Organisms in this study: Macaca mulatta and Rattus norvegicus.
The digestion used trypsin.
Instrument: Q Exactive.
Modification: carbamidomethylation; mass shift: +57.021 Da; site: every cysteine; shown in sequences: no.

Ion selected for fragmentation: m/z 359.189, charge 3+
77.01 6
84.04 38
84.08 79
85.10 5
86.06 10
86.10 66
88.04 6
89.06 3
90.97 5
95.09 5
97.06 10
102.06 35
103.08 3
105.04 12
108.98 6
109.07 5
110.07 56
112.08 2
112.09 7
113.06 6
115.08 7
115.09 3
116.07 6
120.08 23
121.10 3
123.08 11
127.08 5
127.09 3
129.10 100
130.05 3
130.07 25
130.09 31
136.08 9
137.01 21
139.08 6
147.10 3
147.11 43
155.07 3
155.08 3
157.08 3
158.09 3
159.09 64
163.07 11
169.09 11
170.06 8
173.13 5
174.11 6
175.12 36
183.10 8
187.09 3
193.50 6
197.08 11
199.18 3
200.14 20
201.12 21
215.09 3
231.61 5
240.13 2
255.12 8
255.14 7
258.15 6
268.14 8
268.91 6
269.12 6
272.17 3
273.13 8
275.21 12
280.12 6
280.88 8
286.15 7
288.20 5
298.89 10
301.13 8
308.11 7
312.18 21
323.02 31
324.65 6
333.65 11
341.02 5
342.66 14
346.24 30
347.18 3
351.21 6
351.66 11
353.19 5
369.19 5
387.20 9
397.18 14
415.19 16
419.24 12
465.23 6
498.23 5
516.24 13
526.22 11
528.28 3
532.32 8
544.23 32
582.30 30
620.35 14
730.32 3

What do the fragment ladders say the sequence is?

The 3+ precursor ion, m/z 359.189, has neutral mass 1074.545 Da.

y ladder (C-terminus first), start = water + proton (19.018):
y1 147.11: +128.09 = K
y2 275.21: +128.10 = K
y3 346.24: +71.03 = A
y4 532.32: +186.08 = W
Delta (MH+ - last y): 543.23 = an unread stretch

Here is the b series, read from the N-terminus and starting from a proton (1.007):
b2 286.15: +285.14 = a gap that fits E + R, or V + W (order open)
b3 415.19: +129.04 = E
b4 544.23: +129.04 = E
b5 730.32: +186.09 = W
Step from the final b ion to the whole peptide (MH+ - H2O): 327.22 = an unread stretch

Reading, N- to C-terminus: (285.14 Da)EEWAKK (unresolved stretches are given as masses).

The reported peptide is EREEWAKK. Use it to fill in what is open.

The gap of 285.14 is ER, calculated 285.144.
Its calculated mass is 1074.546 Da, and the precursor gives 1074.545.

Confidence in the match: firm, 99%
Fragment ions: 84.04 = imm. E-H2O, 84.08 = imm. K-NH3, 102.06 = a1, 112.09 = imm. R-NH3, 129.10 = y1-H2O, 130.09 = y1-NH3, 147.11 = y1, 159.09 = imm. W, 258.15 = y4-NH3 2+, 268.14 = b2-H2O, 269.12 = b2-NH3, 275.21 = y2, 286.15 = b2, 346.24 = y3, 353.19 = parent-H2O 3+, 387.20 = a3, 397.18 = b3-H2O, 415.19 = b3, 465.23 = b7 2+, 516.24 = a4, 526.22 = b4-H2O, 532.32 = y4, 544.23 = b4, 730.32 = b5